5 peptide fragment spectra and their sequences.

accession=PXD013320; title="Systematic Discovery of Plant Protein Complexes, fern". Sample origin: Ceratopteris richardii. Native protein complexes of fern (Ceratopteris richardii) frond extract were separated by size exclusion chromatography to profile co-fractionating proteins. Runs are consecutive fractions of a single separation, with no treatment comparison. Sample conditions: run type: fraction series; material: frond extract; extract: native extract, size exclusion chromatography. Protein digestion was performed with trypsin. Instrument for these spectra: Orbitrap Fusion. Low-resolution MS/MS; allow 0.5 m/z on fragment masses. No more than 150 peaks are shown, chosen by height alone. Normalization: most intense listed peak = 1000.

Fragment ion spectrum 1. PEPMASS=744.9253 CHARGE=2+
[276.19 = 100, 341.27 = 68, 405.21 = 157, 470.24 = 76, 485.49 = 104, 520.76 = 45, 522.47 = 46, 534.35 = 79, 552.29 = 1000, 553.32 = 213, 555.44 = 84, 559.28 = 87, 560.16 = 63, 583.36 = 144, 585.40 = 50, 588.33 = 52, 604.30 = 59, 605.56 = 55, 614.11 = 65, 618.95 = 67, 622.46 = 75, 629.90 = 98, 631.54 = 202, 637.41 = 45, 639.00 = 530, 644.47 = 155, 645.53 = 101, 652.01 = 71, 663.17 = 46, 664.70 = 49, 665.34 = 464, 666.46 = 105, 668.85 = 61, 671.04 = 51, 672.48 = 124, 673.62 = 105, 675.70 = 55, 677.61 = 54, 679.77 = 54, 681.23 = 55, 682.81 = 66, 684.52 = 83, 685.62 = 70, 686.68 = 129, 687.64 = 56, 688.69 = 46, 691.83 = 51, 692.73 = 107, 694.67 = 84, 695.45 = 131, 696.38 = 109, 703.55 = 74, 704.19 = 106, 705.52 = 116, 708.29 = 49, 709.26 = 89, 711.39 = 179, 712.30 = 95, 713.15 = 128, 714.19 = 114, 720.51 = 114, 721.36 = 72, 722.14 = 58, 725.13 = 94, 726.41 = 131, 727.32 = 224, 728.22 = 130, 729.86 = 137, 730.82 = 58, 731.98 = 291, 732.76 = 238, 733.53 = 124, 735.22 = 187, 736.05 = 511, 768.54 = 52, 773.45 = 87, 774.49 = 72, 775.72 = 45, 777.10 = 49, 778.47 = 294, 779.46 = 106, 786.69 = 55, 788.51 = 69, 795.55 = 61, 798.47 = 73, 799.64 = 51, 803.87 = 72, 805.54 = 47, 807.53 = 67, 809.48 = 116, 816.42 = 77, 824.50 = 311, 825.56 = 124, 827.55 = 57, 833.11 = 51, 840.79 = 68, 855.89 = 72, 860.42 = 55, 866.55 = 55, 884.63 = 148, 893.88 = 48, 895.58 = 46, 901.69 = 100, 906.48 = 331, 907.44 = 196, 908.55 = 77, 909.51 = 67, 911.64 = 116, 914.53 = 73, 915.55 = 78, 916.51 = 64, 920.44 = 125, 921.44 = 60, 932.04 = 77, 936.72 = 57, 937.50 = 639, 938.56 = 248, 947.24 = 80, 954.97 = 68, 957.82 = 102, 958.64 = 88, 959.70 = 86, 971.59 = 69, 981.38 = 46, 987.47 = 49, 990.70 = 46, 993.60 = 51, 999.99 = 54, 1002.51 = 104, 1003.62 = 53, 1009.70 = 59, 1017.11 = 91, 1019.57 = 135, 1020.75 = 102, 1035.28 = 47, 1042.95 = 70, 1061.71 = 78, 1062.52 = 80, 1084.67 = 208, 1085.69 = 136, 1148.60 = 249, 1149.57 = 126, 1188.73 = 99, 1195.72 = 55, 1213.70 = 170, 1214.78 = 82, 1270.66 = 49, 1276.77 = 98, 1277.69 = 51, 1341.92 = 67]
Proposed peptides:
1) VLQELQLLFETR (confidence 0.99)
Formula: C68H113N17O20; Theoretical neutral mass: 1487.8348 Da; Bond coverage: 10 of 11; Observed mass: 1487.836 Da; Residues whose order the peaks leave open: T11-R12
Peaks accounted for: y2 (276.19), b3 (341.27), y3 (405.21), b4 (470.24), y4 (552.29), y4 isotope (553.32), a5 (555.44), b5 (583.36), y10^2+ (639.00), y5 (665.34), y5 isotope (666.46), y11^2+ (695.45), b6 (711.39), b6 isotope (712.30), prec-18^2+ (736.05), y6 (778.47), y6 isotope (779.46), b7-17 (807.53), b7 (824.50), b7 isotope (825.56), y7 (906.48), y7 isotope (907.44), b8 (937.50), b8 isotope (938.56), y8 (1019.57), y8 isotope (1020.75), b9 (1084.67), b9 isotope (1085.69), y9 (1148.60), y9 isotope (1149.57), b10-18 (1195.72), b10 (1213.70), b10 isotope (1214.78), y10 (1276.77), y10 isotope (1277.69)

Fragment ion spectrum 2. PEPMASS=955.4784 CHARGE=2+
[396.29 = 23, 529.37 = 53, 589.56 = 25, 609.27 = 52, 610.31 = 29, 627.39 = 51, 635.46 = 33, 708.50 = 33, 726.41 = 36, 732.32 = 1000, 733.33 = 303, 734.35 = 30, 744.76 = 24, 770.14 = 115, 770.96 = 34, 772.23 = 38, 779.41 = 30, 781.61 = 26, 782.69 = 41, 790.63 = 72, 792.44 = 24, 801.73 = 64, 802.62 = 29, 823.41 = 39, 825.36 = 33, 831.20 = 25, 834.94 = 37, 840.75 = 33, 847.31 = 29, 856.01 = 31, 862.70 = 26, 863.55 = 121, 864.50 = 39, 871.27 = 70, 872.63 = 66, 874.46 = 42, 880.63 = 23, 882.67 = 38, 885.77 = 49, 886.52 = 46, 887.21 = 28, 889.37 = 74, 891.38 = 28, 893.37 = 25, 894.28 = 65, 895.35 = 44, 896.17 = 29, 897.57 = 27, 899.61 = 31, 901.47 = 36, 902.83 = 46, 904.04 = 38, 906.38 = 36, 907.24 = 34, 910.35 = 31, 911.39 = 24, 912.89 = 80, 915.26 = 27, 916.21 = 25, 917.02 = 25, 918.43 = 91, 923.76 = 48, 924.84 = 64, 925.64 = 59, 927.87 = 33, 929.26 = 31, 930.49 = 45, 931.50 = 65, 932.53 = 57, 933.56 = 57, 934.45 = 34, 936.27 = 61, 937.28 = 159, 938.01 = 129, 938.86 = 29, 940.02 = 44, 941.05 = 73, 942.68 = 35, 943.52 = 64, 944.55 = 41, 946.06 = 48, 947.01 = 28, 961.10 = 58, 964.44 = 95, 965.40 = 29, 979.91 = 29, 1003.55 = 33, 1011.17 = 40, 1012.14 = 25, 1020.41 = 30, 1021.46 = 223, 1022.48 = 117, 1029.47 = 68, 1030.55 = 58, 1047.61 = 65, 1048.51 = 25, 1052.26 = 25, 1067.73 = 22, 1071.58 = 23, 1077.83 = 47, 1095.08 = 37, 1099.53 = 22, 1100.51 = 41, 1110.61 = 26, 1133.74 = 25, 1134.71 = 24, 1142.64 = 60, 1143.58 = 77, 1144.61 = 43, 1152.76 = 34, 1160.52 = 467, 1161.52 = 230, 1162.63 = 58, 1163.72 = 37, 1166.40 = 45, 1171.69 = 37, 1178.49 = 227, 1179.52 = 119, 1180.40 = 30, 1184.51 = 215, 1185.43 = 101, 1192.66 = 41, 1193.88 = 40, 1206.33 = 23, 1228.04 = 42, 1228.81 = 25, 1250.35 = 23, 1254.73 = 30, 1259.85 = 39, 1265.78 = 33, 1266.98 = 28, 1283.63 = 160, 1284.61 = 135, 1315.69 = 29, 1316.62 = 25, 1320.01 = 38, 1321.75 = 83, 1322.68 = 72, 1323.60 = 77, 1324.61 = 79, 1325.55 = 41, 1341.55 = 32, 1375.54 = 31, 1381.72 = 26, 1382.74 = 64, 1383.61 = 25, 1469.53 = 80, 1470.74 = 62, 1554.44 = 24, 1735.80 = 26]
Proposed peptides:
1) AGVNVSVVYGTMPPEAYR (confidence 0.99)
Formula: C85H132N22O26S; Theoretical neutral mass: 1908.9404 Da; Bond coverage: 9 of 17; Observed mass: 1908.942 Da; Residues whose order the peaks leave open: A1-V5, P13-Y17
Peaks accounted for: b7-18 (609.27), b7 (627.39), b8 (726.41), y6 (732.32), y6 isotope (733.33), y7 (863.55), y7 isotope (864.50), b9 (889.37), a10 (918.43), y8 (964.44), y8 isotope (965.40), y9 (1021.46), y9 isotope (1022.48), b11-18 (1029.47), b11 (1047.61), b11 isotope (1048.51), b12-18 (1160.52), b12 (1178.49), b12 isotope (1179.52), y10 (1184.51), y10 isotope (1185.43), y11 (1283.63), y11 isotope (1284.61), y12 (1382.74), y12 isotope (1383.61), y13 (1469.53), b17 (1735.80)

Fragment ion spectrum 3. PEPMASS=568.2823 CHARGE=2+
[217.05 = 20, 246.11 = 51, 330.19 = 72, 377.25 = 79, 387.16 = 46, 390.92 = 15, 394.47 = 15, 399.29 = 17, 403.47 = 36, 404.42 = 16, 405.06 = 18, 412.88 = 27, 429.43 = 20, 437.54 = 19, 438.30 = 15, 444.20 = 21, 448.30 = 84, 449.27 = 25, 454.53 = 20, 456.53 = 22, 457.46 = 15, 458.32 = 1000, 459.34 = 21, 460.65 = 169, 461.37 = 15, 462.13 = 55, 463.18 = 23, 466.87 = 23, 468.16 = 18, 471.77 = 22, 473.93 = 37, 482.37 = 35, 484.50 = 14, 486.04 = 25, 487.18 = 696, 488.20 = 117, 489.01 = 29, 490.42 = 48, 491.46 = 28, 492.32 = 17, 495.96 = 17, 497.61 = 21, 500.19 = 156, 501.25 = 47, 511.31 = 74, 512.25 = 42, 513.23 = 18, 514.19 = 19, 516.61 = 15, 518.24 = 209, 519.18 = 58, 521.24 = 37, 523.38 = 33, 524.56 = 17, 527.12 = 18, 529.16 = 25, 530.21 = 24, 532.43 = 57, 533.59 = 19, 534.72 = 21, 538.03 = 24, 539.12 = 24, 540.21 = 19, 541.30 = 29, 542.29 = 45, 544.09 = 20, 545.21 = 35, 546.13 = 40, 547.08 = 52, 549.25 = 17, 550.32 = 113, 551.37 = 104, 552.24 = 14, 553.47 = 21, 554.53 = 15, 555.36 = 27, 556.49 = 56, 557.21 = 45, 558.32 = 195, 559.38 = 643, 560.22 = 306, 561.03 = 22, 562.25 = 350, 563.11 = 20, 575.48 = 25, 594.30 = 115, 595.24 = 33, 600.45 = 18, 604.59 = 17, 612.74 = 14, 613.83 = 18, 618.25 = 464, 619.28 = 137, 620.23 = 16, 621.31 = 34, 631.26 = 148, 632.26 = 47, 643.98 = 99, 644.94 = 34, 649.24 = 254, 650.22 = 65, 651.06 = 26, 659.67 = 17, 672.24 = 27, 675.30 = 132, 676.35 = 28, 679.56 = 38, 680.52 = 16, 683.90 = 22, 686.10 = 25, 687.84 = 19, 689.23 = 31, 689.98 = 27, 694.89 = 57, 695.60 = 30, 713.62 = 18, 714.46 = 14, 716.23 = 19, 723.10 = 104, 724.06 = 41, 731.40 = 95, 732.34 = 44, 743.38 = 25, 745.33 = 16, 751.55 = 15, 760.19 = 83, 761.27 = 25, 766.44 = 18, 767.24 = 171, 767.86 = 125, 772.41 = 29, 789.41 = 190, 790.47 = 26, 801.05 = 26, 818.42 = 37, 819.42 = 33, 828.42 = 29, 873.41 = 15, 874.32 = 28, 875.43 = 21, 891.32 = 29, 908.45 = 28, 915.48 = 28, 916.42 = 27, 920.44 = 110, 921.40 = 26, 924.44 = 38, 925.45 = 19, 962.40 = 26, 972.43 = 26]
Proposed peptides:
1) YGPSLMPGGTR (confidence 0.99)
Formula: C49H78N14O15S; Theoretical neutral mass: 1134.5492 Da; Bond coverage: 6 of 10; Observed mass: 1134.550 Da; Residues whose order the peaks leave open: P7-R11
Peaks accounted for: b4-18 (387.16), y9^2+ (458.32), y5 (487.18), y5 isotope (488.20), b5-18 (500.19), b5-18 isotope (501.25), b5 (518.24), b5 isotope (519.18), prec-18^2+ (559.38), y6 (618.25), y6 isotope (619.28), b6-18 (631.26), b6-18 isotope (632.26), b6 (649.24), b6 isotope (650.22), y7 (731.40), y7 isotope (732.34), y8 (818.42), y9 (915.48), y10 (972.43)

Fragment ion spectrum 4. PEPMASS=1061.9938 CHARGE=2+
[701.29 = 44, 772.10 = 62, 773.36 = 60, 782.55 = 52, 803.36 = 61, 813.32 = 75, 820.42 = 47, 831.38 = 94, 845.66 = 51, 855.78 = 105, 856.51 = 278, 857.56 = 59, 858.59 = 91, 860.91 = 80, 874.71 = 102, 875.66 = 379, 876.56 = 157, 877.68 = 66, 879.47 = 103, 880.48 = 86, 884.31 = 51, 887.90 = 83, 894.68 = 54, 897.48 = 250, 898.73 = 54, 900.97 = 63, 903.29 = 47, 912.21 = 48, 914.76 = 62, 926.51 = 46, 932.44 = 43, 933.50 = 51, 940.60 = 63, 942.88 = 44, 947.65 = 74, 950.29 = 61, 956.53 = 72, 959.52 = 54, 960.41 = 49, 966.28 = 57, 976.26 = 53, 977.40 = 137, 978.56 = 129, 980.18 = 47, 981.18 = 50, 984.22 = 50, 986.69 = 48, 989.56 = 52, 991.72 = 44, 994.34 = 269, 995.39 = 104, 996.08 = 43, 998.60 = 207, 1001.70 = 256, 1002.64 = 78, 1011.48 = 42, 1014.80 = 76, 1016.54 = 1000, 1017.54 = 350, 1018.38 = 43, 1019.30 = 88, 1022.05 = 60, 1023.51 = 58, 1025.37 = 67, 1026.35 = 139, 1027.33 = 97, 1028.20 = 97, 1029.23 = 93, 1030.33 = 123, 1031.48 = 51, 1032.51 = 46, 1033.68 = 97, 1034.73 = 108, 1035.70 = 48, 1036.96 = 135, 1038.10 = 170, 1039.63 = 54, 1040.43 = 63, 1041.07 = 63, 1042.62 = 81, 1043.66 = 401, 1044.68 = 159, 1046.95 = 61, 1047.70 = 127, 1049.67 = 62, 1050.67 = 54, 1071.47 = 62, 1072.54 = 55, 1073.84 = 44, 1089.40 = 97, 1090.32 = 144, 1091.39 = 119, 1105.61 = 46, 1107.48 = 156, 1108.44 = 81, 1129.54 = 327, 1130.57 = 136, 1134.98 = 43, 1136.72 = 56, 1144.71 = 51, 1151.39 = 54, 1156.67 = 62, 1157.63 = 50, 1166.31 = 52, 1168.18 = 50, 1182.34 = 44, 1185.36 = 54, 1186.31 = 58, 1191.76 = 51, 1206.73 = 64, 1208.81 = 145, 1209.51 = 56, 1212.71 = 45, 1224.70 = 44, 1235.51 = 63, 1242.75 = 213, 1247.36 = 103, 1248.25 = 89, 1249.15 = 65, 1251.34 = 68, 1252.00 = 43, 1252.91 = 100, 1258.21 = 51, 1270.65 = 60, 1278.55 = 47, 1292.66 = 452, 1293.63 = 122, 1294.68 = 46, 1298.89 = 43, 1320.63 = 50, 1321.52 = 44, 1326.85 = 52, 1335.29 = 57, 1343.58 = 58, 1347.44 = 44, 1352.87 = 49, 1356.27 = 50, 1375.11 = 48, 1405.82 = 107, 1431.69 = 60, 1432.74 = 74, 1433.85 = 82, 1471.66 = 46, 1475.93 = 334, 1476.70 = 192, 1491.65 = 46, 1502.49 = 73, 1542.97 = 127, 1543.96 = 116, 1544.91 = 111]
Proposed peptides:
1) NETEDEIYLPDTIDVSGGR (confidence 0.90)
Formula: C89H139N23O37; Theoretical neutral mass: 2121.9702 Da; Bond coverage: 4 of 18; Observed mass: 2121.973 Da; Residues whose order the peaks leave open: N1-E6, P10-R19
Peaks accounted for: b6-17 (701.29), a7 (803.36), b7-18 (813.32), b7 (831.38), b8-17 (977.40), b8 (994.34), b8 isotope (995.39), y10 (1016.54), y10 isotope (1017.54), b9-18 (1089.40), b9 (1107.48), b9 isotope (1108.44), y11 (1129.54), y11 isotope (1130.57), y12 (1292.66), y12 isotope (1293.63), y13 (1405.82)

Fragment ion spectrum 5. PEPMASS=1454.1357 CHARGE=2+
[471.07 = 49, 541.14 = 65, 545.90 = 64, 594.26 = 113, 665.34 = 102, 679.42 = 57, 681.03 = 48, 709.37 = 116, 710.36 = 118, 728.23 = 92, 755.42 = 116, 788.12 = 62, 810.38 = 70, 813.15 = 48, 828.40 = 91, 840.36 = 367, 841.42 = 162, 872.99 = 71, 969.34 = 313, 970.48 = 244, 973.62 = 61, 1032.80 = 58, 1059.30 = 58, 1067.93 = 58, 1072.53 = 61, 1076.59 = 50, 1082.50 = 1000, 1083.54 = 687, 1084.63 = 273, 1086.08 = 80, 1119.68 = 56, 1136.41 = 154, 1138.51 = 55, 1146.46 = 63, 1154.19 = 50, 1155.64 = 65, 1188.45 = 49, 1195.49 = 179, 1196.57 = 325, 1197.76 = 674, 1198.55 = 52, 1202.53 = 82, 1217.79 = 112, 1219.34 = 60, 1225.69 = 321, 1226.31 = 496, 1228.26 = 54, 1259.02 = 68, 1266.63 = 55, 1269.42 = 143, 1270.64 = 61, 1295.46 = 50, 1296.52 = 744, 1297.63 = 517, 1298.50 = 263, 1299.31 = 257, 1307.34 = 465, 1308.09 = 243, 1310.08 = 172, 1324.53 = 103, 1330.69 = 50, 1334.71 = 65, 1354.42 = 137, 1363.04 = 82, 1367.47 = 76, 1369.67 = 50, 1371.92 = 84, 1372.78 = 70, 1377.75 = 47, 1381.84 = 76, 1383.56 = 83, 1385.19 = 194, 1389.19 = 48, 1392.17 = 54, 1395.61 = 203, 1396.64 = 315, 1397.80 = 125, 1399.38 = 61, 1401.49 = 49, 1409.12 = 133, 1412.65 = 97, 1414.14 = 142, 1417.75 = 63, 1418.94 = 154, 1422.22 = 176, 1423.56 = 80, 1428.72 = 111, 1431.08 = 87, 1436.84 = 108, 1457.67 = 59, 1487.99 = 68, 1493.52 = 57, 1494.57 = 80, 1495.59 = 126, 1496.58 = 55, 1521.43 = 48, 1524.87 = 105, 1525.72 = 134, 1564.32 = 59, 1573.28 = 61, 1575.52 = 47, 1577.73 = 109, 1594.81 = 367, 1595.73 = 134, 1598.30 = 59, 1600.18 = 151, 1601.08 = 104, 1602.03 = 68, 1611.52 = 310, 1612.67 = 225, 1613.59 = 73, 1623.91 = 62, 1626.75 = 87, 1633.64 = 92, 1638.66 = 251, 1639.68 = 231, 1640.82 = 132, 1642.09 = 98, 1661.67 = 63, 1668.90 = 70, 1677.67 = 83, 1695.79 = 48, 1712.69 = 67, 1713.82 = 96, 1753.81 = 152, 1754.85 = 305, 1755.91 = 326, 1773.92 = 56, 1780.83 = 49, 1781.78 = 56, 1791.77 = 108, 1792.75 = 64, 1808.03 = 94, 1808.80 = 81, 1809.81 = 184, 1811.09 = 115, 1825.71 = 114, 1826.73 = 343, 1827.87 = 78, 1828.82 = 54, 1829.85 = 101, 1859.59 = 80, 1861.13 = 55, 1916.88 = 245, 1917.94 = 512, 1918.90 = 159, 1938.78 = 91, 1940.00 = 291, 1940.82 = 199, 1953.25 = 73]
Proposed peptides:
1) FFYGPDTYYDNEVTILEMDGQFDK (confidence 0.99)
Formula: C134H183N27O44S; Theoretical neutral mass: 2906.2633 Da; Bond coverage: 13 of 23; Observed mass: 2906.257 Da; Residues whose order the peaks leave open: G4-T7, M18-K24
Peaks accounted for: y5 or b5-18 (594.26), y6 or b6-18 (709.37), b7-18 (810.38), b7 (828.40), y7 (840.36), y7 isotope (841.42), y8 (969.34), y8 isotope (970.48), y9 (1082.50), y9 isotope (1083.54), b9-18 (1136.41), y10 (1195.49), y21^2+ (1225.69), b10 (1269.42), y11 (1296.52), y11 isotope (1297.63), y22^2+ (1307.34), y12-18 (1377.75), b11 (1383.56), y12 (1395.61), b12-18 (1494.57), b12-17 (1495.59), b12-17 isotope (1496.58), y13 (1524.87), b13 (1611.52), b13 isotope (1612.67), y14 (1638.66), y14 isotope (1639.68), b14 (1712.69), y15 (1753.81), b15 (1825.71), y16 (1916.88), b16 (1938.78)